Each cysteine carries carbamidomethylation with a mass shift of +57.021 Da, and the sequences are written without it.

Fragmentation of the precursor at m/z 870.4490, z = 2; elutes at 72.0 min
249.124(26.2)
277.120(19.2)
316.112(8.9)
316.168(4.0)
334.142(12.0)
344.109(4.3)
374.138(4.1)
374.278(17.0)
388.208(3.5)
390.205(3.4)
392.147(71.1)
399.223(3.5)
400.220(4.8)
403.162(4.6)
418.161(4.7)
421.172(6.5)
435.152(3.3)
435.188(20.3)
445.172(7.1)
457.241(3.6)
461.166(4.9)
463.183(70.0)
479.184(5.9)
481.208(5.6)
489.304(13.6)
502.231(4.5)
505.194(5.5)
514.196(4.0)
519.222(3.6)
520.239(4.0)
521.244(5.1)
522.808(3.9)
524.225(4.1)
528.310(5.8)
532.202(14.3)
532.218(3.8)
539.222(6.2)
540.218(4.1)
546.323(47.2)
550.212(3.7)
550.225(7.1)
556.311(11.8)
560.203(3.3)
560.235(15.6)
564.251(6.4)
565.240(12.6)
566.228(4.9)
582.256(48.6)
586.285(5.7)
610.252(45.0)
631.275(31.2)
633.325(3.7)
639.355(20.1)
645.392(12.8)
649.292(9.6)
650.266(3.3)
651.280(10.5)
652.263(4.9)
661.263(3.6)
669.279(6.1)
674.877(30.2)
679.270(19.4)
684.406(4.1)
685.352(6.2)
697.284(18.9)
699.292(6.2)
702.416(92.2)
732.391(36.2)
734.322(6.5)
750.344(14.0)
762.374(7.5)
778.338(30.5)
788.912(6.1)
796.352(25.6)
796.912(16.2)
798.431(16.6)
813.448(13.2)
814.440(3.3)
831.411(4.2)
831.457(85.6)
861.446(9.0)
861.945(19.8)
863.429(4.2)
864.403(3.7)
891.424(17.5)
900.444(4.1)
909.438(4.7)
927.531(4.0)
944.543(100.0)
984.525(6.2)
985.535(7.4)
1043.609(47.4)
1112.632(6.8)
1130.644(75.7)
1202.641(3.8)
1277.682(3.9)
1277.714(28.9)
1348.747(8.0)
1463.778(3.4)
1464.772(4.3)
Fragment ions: y9 = 944.543; y11 = 1130.644; b3 = 392.147; b4 = 463.183; a5 = 582.256; y10 = 1043.609; b5 = 610.252; y14²⁺ = 732.391; b7-H2O = 778.338; y13²⁺ = 674.877; y12 = 1277.714; a2 = 249.124; b7 = 796.352; a4 = 435.188; y12²⁺ = 639.355; b6-H2O = 679.270; b2 = 277.120; b6 = 697.284; y15²⁺ = 796.912; int DAF = 334.142; p-H2O²⁺ = 861.446; int EDA = 316.112; y13 = 1348.747; b4-H2O = 445.172; y11-H2O = 1112.632; int DAFS = 421.172; int VGDK = 400.220; y14 13C = 1464.772; b3-H2O = 374.138; y14 = 1463.778
Ranking:
* FEDAFSVVEGVGDKIK (highly likely, 90%)
Mods: none | Molecular formula: C79H122N18O26 | Calculated monoisotopic mass: 1738.8778 Da | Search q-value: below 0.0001

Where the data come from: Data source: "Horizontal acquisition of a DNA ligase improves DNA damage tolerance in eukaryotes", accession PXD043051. The sample originates from Adineta vaga. Sample conditions: material: whole animal soluble protein extract. Digestion enzyme: trypsin. The instrument used was timsTOF Pro.